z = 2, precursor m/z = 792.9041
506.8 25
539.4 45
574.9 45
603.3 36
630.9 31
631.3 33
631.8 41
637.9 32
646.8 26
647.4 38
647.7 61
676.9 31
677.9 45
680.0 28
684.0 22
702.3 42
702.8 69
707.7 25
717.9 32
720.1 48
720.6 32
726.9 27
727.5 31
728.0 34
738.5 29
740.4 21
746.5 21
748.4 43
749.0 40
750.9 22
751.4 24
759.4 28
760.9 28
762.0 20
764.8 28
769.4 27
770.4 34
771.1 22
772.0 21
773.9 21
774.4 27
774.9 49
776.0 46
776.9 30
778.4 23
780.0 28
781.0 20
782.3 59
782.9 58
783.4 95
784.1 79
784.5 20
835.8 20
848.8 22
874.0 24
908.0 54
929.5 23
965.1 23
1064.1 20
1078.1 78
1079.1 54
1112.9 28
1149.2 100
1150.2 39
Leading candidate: (tmt)-AHNQDLGLAGSC(cam)L (prob. 90%)
PTMs: a TMT 6/10/11-plex tag on the N-terminus and carbamidomethylation on C12 | Formula: C63[13C]4H110N19[15N]O22S | Calculated monoisotopic mass: 1583.7929 Da | Error: +0.5 ppm | Intensity explained: 23% | Backbone bonds with an ion: 5 of 12 | Specificity: one end was not made by the enzyme | Order not shown by the fragments: A1-Q4, D5-L6, G10-L13
Peak labels: 506.8 y5 | 676.9 y7 | 680.0 b4 | 908.0 b6 | 965.1 b7 | 1078.1 b8 | 1149.2 b9 | 783.4 precursor-H2O²⁺ | 1079.1 b8 13C | 1150.2 b9 13C

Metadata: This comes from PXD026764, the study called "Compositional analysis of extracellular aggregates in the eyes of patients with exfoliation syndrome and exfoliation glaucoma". The sample under study is from Homo sapiens. Conditions of this sample: material: lens capsule; fraction: 21% acetonitrile elution step. Digested with trypsin. Spectra were recorded on Orbitrap Fusion using CID fragmentation. Fragment tolerance: 0.5 m/z.